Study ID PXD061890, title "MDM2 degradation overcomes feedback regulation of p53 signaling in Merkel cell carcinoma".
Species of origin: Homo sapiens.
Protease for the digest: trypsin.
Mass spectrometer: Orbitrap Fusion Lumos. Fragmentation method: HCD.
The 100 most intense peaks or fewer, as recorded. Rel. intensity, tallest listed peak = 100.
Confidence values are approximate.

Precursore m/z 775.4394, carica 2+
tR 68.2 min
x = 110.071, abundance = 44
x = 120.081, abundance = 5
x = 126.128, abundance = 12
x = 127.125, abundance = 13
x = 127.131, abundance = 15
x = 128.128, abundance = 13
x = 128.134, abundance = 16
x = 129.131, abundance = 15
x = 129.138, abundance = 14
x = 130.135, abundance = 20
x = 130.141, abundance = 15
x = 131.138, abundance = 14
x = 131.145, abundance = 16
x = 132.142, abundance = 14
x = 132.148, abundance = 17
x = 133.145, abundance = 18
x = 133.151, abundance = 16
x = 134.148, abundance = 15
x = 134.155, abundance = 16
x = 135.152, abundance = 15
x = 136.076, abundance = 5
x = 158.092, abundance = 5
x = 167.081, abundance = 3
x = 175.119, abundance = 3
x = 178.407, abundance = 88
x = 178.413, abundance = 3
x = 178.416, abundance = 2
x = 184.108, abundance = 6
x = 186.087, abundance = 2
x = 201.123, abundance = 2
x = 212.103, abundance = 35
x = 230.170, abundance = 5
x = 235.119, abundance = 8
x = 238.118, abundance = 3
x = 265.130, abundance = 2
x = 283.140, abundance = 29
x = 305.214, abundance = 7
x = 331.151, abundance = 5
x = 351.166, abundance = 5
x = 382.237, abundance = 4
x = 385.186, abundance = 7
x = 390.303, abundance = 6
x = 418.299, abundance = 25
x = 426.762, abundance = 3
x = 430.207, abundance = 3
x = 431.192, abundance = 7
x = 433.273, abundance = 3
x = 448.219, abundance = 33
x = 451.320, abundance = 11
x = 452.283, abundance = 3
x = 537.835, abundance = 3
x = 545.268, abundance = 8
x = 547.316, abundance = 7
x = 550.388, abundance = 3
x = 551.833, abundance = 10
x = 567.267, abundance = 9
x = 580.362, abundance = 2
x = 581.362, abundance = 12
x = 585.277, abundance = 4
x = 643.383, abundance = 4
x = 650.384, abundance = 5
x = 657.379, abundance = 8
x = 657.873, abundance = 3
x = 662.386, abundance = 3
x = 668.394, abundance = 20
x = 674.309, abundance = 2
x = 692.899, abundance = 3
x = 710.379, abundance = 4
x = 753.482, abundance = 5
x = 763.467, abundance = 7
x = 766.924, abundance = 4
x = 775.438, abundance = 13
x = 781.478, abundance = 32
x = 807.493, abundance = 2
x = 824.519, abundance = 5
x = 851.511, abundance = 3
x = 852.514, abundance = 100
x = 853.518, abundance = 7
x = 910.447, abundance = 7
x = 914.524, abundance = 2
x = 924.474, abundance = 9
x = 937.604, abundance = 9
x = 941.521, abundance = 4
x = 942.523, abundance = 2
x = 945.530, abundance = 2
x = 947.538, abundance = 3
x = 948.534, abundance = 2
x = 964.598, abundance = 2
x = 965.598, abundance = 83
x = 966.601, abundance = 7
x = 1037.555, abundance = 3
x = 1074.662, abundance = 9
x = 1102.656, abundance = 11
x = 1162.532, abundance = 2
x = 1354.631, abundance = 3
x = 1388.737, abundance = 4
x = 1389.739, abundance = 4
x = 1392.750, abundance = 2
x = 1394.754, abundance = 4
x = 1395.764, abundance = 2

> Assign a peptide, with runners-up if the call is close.
[TMTpro]-LYSLALHPNAF
Certainty: 99%

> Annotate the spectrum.
110.071 immonium H, 120.081 immonium F, 126.128 reporter, 127.125 reporter, 127.131 reporter, 128.128 reporter, 128.134 reporter, 129.131 reporter, 129.138 reporter, 130.135 reporter, 130.141 reporter, 131.138 reporter, 131.145 reporter, 132.142 reporter, 132.148 reporter, 133.145 reporter, 133.151 reporter, 134.148 reporter, 134.155 reporter, 135.152 reporter, 136.076 immonium Y, 158.092 NA-CO internal, 184.108 PN-CO internal, 186.087 NA internal, 201.123 SL internal, 212.103 PN internal, 235.119 HP internal, 283.140 PNA internal, 305.214 tag ion, 351.166 y3, 390.303 a1, 418.299 b1, 430.207 y4-H2O, 431.192 y4-NH3, 448.219 y4, 551.833 b7^2, 581.362 b2, 585.277 y5, 650.384 b3-H2O, 657.379 b9^2, 668.394 b3, 692.899 b10^2, 753.482 a4, 763.467 b4-H2O, 766.924 parent-NH3^2, 775.438 parent^2, 781.478 b4, 824.519 a5, 852.514 b5, 853.518 b5 isotope, 937.604 a6, 965.598 b6, 966.601 b6 isotope, 1074.662 a7, 1102.656 b7

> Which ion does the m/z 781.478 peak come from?
At m/z 781.478: b4, corresponding to the first 4 residues (LYSL), charge 1+.

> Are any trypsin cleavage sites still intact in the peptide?
None.